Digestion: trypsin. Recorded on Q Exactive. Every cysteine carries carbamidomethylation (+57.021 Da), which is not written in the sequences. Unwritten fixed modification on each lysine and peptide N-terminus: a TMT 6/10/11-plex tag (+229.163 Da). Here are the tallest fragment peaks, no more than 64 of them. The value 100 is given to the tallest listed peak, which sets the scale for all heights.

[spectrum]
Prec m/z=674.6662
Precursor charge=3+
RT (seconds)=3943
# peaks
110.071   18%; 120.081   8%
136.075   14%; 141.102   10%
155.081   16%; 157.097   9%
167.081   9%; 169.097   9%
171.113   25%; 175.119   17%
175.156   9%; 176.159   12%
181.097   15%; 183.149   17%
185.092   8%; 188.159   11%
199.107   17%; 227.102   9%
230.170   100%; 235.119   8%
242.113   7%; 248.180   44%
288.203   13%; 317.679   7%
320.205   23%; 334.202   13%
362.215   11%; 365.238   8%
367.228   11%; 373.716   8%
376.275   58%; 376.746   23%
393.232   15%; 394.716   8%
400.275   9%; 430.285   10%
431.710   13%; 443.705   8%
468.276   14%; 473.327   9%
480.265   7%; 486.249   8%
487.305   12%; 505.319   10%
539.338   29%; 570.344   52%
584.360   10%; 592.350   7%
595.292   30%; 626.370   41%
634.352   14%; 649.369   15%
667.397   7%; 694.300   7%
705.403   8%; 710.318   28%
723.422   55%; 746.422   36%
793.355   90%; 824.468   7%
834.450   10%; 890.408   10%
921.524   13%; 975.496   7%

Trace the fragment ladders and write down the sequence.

Precursor m/z 674.6662, charge 3+, neutral mass 2020.977 Da.

y ladder (C-terminus first), start = water + proton (19.018):
y1 376.275: +357.257 = K(+229.16)
y2 539.338: +163.063 = Y
y3 626.370: +87.032 = S
y4 723.422: +97.052 = P
y5 824.468: +101.046 = T
y6 921.524: +97.056 = P
MH+ exceeds the last y ion by 1100.46, corresponding to an open gap

Here is the b series, read from the N-terminus and starting from a proton (1.007):
b1 393.232: +392.225 = Y with the terminal +229.16
b2 480.265: +87.033 = S
b3 595.292: +115.027 = D
b4 710.318: +115.026 = D

From b 710.318, y 921.524 and the neutral mass: 391.15 = an open gap

That gives YSDD<gap 391.15>PTPSYK; these steps do not settle the rest.

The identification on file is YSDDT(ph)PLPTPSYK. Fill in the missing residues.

391.15: T(ph)PL, 391.151 by calculation
The peptide's calculated mass is 2020.980 Da.

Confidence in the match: 0.99
Ion assignments: intact tag at 230.170; b5-H3PO4 at 793.355; y1 at 376.275; y4 at 723.422; y3 at 626.370; b3 at 595.292; y2 at 539.338; b4 at 710.318; b1 at 393.232; imm(Y) at 136.075; y6 at 921.524; y4^2 at 362.215; b6-H3PO4 at 890.408; a1 at 365.238; y5 at 824.468; b2 at 480.265